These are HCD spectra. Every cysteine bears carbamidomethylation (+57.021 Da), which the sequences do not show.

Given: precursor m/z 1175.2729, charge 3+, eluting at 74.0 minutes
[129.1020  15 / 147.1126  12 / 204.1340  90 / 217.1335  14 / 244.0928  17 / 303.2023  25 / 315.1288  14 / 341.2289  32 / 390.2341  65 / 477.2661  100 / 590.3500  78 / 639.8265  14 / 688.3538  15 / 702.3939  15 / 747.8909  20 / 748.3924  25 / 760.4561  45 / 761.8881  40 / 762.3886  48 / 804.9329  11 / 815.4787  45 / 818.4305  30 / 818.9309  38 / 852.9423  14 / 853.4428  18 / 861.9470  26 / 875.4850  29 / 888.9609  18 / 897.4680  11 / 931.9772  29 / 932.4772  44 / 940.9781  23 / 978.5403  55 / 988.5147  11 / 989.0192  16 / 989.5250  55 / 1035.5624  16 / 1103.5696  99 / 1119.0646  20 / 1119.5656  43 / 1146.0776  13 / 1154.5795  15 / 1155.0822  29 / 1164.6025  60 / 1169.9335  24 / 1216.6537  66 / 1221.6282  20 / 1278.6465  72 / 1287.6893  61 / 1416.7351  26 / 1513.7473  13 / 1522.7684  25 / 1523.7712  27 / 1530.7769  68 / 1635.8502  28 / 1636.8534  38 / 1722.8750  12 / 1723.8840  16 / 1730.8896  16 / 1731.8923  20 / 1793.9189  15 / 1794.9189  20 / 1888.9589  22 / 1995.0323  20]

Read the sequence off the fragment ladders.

Precursor m/z = 1175.2729, charge = 3+, neutral mass = 3522.797 Da.

y ions read from the C-terminal end; the starting point is water plus a proton (19.018):
y1 147.1126: +128.0948 = K
y2 204.1340: +57.0214 = G
y3 303.2023: +99.0683 = V
y4 390.2341: +87.0318 = S
y5 477.2661: +87.0320 = S
y6 590.3500: +113.0839 = L/I
y8 760.4561: +170.1061 = a gap that fits A + V, or G + L/I (order open)
y9 875.4850: +115.0289 = possibly D
y10 989.5250: +114.0400 = N
y11 1103.5696: +114.0446 = N
y12 1216.6537: +113.0841 = L/I
y13 1287.6893: +71.0356 = A
y14 1416.7351: +129.0458 = E
y15 1530.7769: +114.0418 = N
y17 1730.8896: +200.1127 = a gap that fits L/I + S, or T + V (order open)
y19 1888.9589: +158.0693 = a gap that fits A + S, or G + T (order open)
Mass difference, last y ion to MH+: 1634.85 = an unread stretch

Beginning at a proton (1.007), read the b ions from the N-terminus:
b(n) 341.2289: +340.2216 = an unread stretch
b(n) 702.3939: +361.1650 = an unread stretch
b(n) 815.4787: +113.0848 = L/I
b(n) 978.5403: +163.0616 = Y
b(n) 1035.5624: +57.0221 = G
b(n) 1164.6025: +129.0401 = E
b(n) 1221.6282: +57.0257 = G
b(n) 1278.6465: +57.0183 = G
b(n) 1522.7684: +244.1219 = a gap that fits F + P, or L/I + M (order open)
b(n) 1635.8502: +113.0818 = L/I
b(n) 1722.8750: +87.0248 = S
b(n) 1793.9189: +71.0439 = A

Sequence with mass gaps: [340.2216 Da][361.1650 Da]LYGEGG[244.1219 Da]LSA[200.1127 Da]NEALNN[115.0289 Da][170.1061 Da]LSSVGK. Read L as L or I.

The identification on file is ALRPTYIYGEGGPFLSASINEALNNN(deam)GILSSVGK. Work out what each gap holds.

- ALR: calculated 340.222, observed 340.2216
- PTY: calculated 361.164, observed 361.1650
- PF: calculated 244.121, observed 244.1219
- SI: calculated 200.116, observed 200.1127
- N(deam): calculated 115.027, observed 115.0289
- GI: calculated 170.106, observed 170.1061
The whole peptide comes to 3522.799 Da, against 3522.797 measured.

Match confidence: 99%
Annotated peaks:
mz,ion
129.1020,y1-H2O
147.1126,y1
204.1340,y2
244.0928,int. NE
303.2023,y3
315.1288,int. NEA
341.2289,b3
390.2341,y4
477.2661,y5
590.3500,y6
639.8265,b12++
688.3538,b13++
702.3939,b6
760.4561,y8
761.8881,b14++
762.3886,b14++ 13C
815.4787,b7
818.4305,b15++
818.9309,b15++ 13C
852.9423,b16-H2O++
853.4428,b16-H2O++ 13C
861.9470,b16++
875.4850,y9
897.4680,b17++
931.9772,b18-H2O++
932.4772,b18-H2O++ 13C
940.9781,b18++
978.5403,b8
988.5147,b19-H2O++
989.0192,b19-H2O++ 13C
989.5250,y10
1035.5624,b9
1103.5696,y11
1119.0646,b21++
1119.5656,b21++ 13C
1146.0776,b22-NH3++
1154.5795,b22++
1155.0822,b22++ 13C
1164.6025,b10
1216.6537,y12
1221.6282,b11
1278.6465,b12
1287.6893,y13
1416.7351,y14
1513.7473,y15-NH3
1522.7684,b14
1523.7712,b14 13C
1530.7769,y15
1635.8502,b15
1636.8534,b15 13C
1722.8750,b16
1723.8840,b16 13C
1730.8896,y17
1731.8923,y17 13C
1793.9189,b17
1794.9189,b17 13C
1888.9589,y19